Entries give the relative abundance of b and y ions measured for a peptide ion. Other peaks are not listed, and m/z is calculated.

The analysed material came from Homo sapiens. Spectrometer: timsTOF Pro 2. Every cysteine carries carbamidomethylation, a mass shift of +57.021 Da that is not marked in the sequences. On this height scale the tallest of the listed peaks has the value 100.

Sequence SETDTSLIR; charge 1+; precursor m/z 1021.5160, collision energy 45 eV
<pre>
488.319 (int. 100) y4
534.204 (int. 44) b5
589.367 (int. 61) y5
704.394 (int. 9) y6
805.441 (int. 90) y7
</pre>

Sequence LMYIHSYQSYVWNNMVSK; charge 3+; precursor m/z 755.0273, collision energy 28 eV
<pre>
245.132 (int. 54) b2
333.213 (int. 55) y3
439.713 (int. 92) y7^2
464.254 (int. 29) y4
489.247 (int. 27) y8^2
562.266 (int. 28) b9^2
570.779 (int. 47) y9^2
578.297 (int. 41) y5
614.295 (int. 41) y10^2
643.797 (int. 50) b10^2
658.338 (int. 28) b5
692.340 (int. 38) y6
693.332 (int. 16) b11^2
745.370 (int. 33) b6
786.371 (int. 50) b12^2
803.372 (int. 45) y13^2
843.393 (int. 27) b13^2
871.901 (int. 42) y14^2
878.419 (int. 100) y7
900.414 (int. 42) b14^2
908.433 (int. 5) b7
965.934 (int. 65) b15^2
977.487 (int. 84) y8
1009.975 (int. 32) y16^2
1015.469 (int. 24) b16^2
1036.492 (int. 23) b8
1123.524 (int. 30) b9
1140.551 (int. 27) y9
1286.587 (int. 36) b10
1385.656 (int. 22) b11
</pre>

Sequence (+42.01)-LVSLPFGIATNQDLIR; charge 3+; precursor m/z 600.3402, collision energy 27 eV
<pre>
288.203 (int. 21) y2
465.754 (int. 25) y8^2
550.807 (int. 20) y10^2
699.408 (int. 67) b6
869.513 (int. 100) b8
930.500 (int. 15) y8
1100.606 (int. 11) y10
1155.641 (int. 13) b11
</pre>

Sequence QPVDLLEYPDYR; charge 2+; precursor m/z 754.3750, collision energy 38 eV
<pre>
338.182 (int. 77) y2
550.262 (int. 100) y4
713.325 (int. 34) y5
842.368 (int. 55) y6
955.452 (int. 72) y7
1068.536 (int. 99) y8
1183.563 (int. 49) y9
1379.684 (int. 33) y11
</pre>

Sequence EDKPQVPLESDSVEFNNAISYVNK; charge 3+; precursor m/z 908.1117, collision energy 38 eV
<pre>
360.224 (int. 79) y3
523.287 (int. 38) y4
610.320 (int. 44) y5
663.315 (int. 68) b12^2
697.352 (int. 61) b6
699.357 (int. 73) y12^2
712.849 (int. 85) b13^2
723.404 (int. 59) y6
777.370 (int. 55) b14^2
794.441 (int. 36) y7
907.926 (int. 84) b16^2
908.423 (int. 100) y16^2
908.484 (int. 28) y8
964.947 (int. 74) b17^2
1000.466 (int. 61) b18^2
1013.492 (int. 78) y18^2
1022.527 (int. 50) y9
1036.531 (int. 41) b9
1169.595 (int. 41) y10
1325.622 (int. 26) b12
</pre>

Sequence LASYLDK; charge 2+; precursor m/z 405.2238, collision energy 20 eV
<pre>
262.140 (int. 8) y2
272.160 (int. 10) b3
375.224 (int. 9) y3
435.224 (int. 3) b4
538.287 (int. 8) y4
548.308 (int. 6) b5
625.319 (int. 100) y5
663.335 (int. 6) b6
696.356 (int. 45) y6
</pre>

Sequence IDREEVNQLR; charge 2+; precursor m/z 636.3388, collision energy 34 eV
<pre>
514.262 (int. 55) b4
530.305 (int. 61) y4
629.373 (int. 59) y5
643.305 (int. 75) b5
742.373 (int. 65) b6
758.416 (int. 49) y6
856.416 (int. 72) b7
887.458 (int. 100) y7
1097.559 (int. 35) b9
</pre>

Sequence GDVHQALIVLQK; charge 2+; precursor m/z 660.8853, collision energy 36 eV
<pre>
388.255 (int. 48) y3
409.183 (int. 53) b4
537.242 (int. 58) b5
600.408 (int. 54) y5
608.279 (int. 45) b6
721.363 (int. 33) b7
784.529 (int. 40) y7
834.447 (int. 57) b8
912.588 (int. 39) y8
933.515 (int. 100) b9
1046.599 (int. 32) b10
1049.647 (int. 20) y9
</pre>

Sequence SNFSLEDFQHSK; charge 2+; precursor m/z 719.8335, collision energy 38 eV
<pre>
234.145 (int. 36) y2
349.151 (int. 76) b3
371.204 (int. 58) y3
436.183 (int. 62) b4
646.331 (int. 46) y5
678.309 (int. 79) b6
761.358 (int. 35) y6
793.336 (int. 11) b7
890.400 (int. 58) y7
1003.484 (int. 100) y8
1090.516 (int. 43) y9
1237.585 (int. 54) y10
</pre>

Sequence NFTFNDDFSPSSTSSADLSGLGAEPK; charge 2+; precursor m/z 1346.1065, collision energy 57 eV
<pre>
363.166 (int. 75) b3
501.267 (int. 100) y5
614.351 (int. 82) y6
624.278 (int. 64) b5
671.372 (int. 32) y7
739.305 (int. 70) b6
758.404 (int. 95) y8
871.488 (int. 34) y9
986.515 (int. 23) y10
1088.432 (int. 83) b9
1144.584 (int. 9) y12
1419.696 (int. 23) y15
1506.728 (int. 32) y16
1603.781 (int. 19) y17
</pre>

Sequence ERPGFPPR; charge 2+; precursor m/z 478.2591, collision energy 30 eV
<pre>
440.225 (int. 100) b4
516.293 (int. 26) y4
573.314 (int. 38) y5
587.294 (int. 81) b5
670.367 (int. 56) y6
684.346 (int. 96) b6
</pre>